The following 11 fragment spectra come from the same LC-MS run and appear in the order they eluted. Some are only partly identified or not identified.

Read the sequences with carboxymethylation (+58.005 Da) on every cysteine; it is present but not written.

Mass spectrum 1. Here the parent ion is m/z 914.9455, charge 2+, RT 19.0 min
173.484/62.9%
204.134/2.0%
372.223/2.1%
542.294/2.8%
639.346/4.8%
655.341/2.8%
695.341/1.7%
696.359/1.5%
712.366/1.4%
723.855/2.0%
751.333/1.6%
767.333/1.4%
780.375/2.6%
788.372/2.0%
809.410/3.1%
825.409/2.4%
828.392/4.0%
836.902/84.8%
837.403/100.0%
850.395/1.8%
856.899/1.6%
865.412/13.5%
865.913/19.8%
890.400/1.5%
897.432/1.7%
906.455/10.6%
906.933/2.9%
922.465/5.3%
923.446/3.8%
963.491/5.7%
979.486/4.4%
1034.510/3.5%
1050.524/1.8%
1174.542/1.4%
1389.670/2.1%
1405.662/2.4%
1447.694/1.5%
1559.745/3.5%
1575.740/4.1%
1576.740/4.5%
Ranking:
1. VGPP(ox)GPSGNAGPP(ox)GP(ox)P(ox)GPAGK	low
2. VGPP(ox)GPSGNAGP(ox)P(ox)GPP(ox)GPAGK	very low
The site of the modification is ambiguous.
Interpreted peaks, assuming the first: 204.134 y2, 372.223 y4, 542.294 y6, 655.341 y7, 712.366 y8, 825.409 y9, 922.465 y10, 979.486 y11, 1050.524 y12, 1405.662 y16, 1575.740 y18, 788.372 y18++, 836.902 y19++, 865.412 y20++, 850.395 b10, 1174.542 b14, 695.341 y8-NH3, 828.392 y19-NH3++, 856.899 y20-NH3++, 890.400 b11-NH3, 837.403 y19++ iso1, 865.913 y20++ iso1, 1576.740 y18 iso1

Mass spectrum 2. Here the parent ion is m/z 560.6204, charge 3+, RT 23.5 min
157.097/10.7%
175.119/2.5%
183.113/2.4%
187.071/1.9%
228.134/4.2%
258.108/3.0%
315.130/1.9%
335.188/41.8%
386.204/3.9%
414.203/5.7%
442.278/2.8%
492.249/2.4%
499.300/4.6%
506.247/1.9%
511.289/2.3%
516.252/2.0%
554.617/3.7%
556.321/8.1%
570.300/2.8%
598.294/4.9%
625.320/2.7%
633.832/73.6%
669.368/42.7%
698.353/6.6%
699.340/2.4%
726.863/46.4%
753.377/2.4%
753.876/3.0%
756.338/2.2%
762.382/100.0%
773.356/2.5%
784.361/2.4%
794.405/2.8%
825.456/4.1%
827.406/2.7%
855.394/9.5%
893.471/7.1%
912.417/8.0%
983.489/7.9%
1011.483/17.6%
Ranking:
1. GVAGEP(ox)GRDGVP(ox)GGPGLR	moderate
Interpreted peaks: 175.119 y1, 442.278 y4, 499.300 y5, 556.321 y6, 669.368 y7, 335.188 y7++, 825.456 y9, 633.832 y13++, 698.353 y14++, 726.863 y15++, 762.382 y16++, 157.097 b2, 228.134 b3, 414.203 b5, 855.394 b9, 912.417 b10, 1011.483 b11, 506.247 b11++, 753.377 b17++, 625.320 y13-NH3++, 753.876 y16-NH3++, 386.204 a5, 827.406 a9, 983.489 a11, 554.617 precursor-H2O+++, 187.071 internal GE, 258.108 internal AGE, 598.294 internal P(ox)GRDGV

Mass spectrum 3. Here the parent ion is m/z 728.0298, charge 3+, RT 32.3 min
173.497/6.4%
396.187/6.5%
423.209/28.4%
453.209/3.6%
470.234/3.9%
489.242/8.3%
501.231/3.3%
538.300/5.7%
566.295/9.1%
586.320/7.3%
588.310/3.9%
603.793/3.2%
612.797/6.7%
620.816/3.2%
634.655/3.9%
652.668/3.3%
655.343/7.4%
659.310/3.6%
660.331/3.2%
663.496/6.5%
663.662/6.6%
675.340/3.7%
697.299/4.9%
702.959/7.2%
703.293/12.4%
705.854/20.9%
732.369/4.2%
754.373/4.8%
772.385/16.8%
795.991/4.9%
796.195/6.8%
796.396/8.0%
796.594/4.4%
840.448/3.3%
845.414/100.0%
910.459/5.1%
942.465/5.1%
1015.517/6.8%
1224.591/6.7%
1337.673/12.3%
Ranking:
1. GEKGETGLP(ox)GPQGIP(ox)GSVGSP(ox)GR	moderate
Interpreted peaks: 489.242 y5, 588.310 y6, 675.340 y7, 732.369 y8, 845.414 y9, 423.209 y9++, 1015.517 y11, 620.816 y13++, 705.854 y15++, 501.231 b5, 772.385 b8, 1224.591 b13, 612.797 b13++, 1337.673 b14, 754.373 b16++, 603.793 b13-H2O++, 660.331 b14-H2O++, 396.187 internal P(ox)GPQ, 453.209 internal P(ox)GPQG, 566.295 internal P(ox)GPQGI

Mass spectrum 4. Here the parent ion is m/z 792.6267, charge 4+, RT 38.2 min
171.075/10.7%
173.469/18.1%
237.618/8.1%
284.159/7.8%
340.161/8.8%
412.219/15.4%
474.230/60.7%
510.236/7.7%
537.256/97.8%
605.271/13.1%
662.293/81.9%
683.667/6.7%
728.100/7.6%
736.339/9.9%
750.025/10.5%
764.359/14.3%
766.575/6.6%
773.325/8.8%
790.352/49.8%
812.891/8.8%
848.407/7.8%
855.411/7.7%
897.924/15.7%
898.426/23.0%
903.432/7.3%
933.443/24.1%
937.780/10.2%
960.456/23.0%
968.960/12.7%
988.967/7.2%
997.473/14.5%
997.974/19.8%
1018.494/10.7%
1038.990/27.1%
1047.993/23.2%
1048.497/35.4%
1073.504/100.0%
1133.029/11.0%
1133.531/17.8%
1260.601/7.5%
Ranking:
1. GGAGPP(ox)GPEGGKGPAGPP(ox)GPP(ox)GAAGTP(ox)GLQGMP(ox)GER	low
2. GGAGPP(ox)GPEGGKGPAGP(ox)P(ox)GPPGAAGTP(ox)GLQGMP(ox)GER	very low
3. GGAGPP(ox)GPEGGKGPAGP(ox)PGPP(ox)GAAGTP(ox)GLQGMP(ox)GER	very low
The site of the modification is ambiguous.
Interpreted peaks, assuming the first: 474.230 y4, 237.618 y4++, 605.271 y5, 662.293 y6, 790.352 y7, 903.432 y8, 960.456 y9, 1073.504 y10, 537.256 y10++, 340.161 b5, 510.236 b7, 1260.601 b16, 764.359 b19++, 812.891 b20++, 897.924 b22++, 933.443 b23++, 968.960 b24++, 997.473 b25++, 1047.993 b26++, 1133.029 b28++, 773.325 y7-NH3, 988.967 b25-NH3++, 1038.990 b26-H2O++, 171.075 internal P(ox)G, 284.159 internal P(ox)GL, 412.219 internal P(ox)GLQ, 898.426 b22++ iso1, 997.974 b25++ iso1, 1048.497 b26++ iso1, 1133.531 b28++ iso1

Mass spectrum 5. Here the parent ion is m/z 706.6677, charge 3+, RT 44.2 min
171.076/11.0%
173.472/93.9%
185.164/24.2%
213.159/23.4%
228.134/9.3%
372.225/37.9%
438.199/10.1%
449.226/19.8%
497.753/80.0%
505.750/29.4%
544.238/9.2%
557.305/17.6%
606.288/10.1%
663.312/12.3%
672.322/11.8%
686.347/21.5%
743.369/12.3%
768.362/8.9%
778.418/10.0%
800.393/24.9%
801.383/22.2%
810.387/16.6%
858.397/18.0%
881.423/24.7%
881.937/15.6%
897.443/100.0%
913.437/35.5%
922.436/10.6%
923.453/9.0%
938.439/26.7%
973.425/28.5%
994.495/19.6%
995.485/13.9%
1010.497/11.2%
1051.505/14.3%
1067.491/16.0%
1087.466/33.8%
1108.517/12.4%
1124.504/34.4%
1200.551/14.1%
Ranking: unknown

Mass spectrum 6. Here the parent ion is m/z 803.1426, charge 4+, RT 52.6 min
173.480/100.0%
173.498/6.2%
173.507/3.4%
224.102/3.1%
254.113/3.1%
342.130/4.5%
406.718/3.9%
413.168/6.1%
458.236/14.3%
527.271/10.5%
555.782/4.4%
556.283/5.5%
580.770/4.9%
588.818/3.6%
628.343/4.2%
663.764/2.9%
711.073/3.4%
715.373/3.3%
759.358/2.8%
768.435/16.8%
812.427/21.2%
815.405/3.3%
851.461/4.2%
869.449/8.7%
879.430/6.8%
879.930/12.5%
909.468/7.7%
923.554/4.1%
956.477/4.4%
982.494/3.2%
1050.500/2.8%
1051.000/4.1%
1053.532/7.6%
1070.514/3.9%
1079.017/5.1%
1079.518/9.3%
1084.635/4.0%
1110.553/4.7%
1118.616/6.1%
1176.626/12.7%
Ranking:
1. GPSGPPGPDGNKGEP(ox)GVLGAP(ox)GTAGPSGPSGLPGER	very low
2. GPSGPP(ox)GPDGNKGEPGVLGAP(ox)GTAGPSGPSGLPGER	very low
The site of the modification is ambiguous.
Interpreted peaks, assuming the first: 458.236 y4, 628.343 y6, 715.373 y7, 812.427 y8, 406.718 y8++, 869.449 y9, 956.477 y10, 1053.532 y11, 527.271 y11++, 1110.553 y12, 555.782 y12++, 815.405 b18++, 879.430 b20++, 1050.500 b24++, 1079.017 b25++, 224.102 b3-H2O, 1070.514 b25-NH3++, 556.283 y12++ iso1, 879.930 b20++ iso1, 1051.000 b24++ iso1, 1079.518 b25++ iso1

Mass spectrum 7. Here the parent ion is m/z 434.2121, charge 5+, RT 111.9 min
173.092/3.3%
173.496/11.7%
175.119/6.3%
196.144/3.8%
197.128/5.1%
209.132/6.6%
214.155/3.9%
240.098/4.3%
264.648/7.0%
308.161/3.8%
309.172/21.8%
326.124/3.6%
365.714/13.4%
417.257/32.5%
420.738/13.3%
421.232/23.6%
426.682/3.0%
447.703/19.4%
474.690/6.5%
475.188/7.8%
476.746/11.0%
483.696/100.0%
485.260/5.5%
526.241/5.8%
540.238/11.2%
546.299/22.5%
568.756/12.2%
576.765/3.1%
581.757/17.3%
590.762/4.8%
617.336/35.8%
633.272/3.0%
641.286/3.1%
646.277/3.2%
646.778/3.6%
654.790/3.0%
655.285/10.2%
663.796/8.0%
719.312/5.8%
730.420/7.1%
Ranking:
1. NLQQEISDLTEQIAEGGKR plus a calcium ion in place of two protons (+37.947 Da), site not determined	low
Interpreted peaks: 175.119 y1, 417.257 y4, 209.132 y4++, 546.299 y5, 617.336 y6, 309.172 y6++, 730.420 y7, 365.714 y7++, 264.648 y5-H2O++, 420.738 y8-H2O++, 421.232 y8-NH3++, 485.260 y9-H2O++

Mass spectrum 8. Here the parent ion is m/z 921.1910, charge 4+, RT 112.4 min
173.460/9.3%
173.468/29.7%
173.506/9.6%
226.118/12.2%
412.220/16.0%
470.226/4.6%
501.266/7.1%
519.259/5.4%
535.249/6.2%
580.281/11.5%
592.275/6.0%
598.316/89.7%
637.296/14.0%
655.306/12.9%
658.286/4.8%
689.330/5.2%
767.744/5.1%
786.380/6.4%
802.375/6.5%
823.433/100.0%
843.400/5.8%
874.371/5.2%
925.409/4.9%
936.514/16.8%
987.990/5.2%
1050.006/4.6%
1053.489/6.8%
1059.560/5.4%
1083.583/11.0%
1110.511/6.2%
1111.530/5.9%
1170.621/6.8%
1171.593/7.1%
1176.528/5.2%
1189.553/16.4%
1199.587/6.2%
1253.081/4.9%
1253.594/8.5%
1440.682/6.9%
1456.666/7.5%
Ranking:
1. TGDAGPVGPP(ox)GP(ox)PGPPGPP(ox)GPPSGGFDFSFLPQPPQEK	very low
2. TGDAGPVGPP(ox)GPP(ox)GP(ox)PGPPGPPSGGFDFSFLPQPPQEK	very low
3. TGDAGPVGPP(ox)GP(ox)PGPP(ox)GPPGPPSGGFDFSFLPQPPQEK	very low
The site of the modification is ambiguous.
Interpreted peaks, assuming the first: 501.266 y4, 598.316 y5, 823.433 y7, 412.220 y7++, 936.514 y8, 1083.583 y9, 1170.621 y10, 987.990 y18++, 655.306 b8, 1189.553 b14, 1440.682 b17, 580.281 b7-H2O, 637.296 b8-H2O, 226.118 internal PQ, 519.259 internal P(ox)PGPPG, 535.249 internal PP(ox)GP(ox)PG

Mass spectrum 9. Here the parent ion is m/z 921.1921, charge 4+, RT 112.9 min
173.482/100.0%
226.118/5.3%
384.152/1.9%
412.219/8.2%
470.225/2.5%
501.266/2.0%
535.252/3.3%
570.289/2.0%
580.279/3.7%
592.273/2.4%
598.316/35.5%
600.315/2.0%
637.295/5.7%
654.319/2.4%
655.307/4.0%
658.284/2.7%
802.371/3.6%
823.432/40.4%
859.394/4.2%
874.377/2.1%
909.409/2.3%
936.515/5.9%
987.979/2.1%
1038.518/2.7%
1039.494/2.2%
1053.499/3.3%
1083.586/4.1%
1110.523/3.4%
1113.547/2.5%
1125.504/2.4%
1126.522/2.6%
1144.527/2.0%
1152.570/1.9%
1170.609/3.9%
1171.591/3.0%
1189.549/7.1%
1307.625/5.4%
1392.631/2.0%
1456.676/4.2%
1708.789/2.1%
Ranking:
1. TGDAGPVGPP(ox)GPP(ox)GPP(ox)GPPGPPSGGFDFSFLPQPPQEK	very low
Interpreted peaks: 501.266 y4, 598.316 y5, 823.432 y7, 412.219 y7++, 936.515 y8, 1083.586 y9, 1170.609 y10, 987.979 y18++, 1113.547 y21++, 655.307 b8, 1189.549 b14, 1456.676 b17, 384.152 b5-H2O, 580.279 b7-H2O, 637.295 b8-H2O, 226.118 internal PQ, 535.252 internal PP(ox)GPP(ox)G

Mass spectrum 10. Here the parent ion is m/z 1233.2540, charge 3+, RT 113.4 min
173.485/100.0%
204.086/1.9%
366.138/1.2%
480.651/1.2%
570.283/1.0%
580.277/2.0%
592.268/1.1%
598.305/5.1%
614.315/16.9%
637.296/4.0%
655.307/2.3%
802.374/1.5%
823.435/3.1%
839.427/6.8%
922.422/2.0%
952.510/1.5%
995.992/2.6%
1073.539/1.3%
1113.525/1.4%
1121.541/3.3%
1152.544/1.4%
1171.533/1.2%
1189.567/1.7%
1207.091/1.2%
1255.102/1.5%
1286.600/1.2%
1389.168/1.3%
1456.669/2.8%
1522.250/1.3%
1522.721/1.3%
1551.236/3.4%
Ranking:
1. TGDAGPVGPP(ox)GP(ox)PGPP(ox)GPPGPPSGGFDFSFLPQP(ox)PQEK	very low
2. TGDAGPVGP(ox)PGPP(ox)GPP(ox)GPPGPPSGGFDFSFLPQP(ox)PQEK	very low
The site of the modification is ambiguous.
Interpreted peaks, assuming the first: 614.315 y5, 839.427 y7, 952.510 y8, 995.992 y18++, 1121.541 y21++, 1255.102 y24++, 1522.250 y30++, 655.307 b8, 922.422 b11, 1189.567 b14, 1286.600 b15, 1456.669 b17, 580.277 b7-H2O, 637.296 b8-H2O, 1171.533 b14-H2O

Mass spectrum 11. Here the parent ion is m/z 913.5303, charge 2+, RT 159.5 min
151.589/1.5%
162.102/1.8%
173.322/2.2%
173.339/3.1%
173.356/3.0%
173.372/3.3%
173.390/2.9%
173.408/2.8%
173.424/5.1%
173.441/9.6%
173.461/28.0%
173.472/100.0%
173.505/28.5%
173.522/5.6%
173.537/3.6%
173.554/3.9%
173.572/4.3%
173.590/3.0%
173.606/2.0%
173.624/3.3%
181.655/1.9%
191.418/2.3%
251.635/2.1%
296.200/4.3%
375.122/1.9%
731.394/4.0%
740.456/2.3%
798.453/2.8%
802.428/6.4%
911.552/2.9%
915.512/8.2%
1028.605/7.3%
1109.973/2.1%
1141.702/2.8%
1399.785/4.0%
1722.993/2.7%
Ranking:
1. LSLLEELILADN(deam)QLLK	moderate
2. LSLLEELILADNQ(deam)LLK	very low
The site of the modification is ambiguous.
Interpreted peaks, assuming the first: 731.394 y6, 802.428 y7, 915.512 y8, 1028.605 y9, 1141.702 y10, 1399.785 y12, 798.453 b7, 911.552 b8, 296.200 b3-H2O

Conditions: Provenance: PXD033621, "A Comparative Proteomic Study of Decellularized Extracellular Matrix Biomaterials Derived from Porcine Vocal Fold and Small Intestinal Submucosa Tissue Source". The sample was sourced from Sus scrofa. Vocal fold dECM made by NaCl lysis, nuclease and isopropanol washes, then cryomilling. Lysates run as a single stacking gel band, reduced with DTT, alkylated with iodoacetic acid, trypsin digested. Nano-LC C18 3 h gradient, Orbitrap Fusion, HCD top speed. Recorded for this sample: material: vocal fold; treatment: native (not decellularized). Enzyme: trypsin. Acquired on Orbitrap Fusion.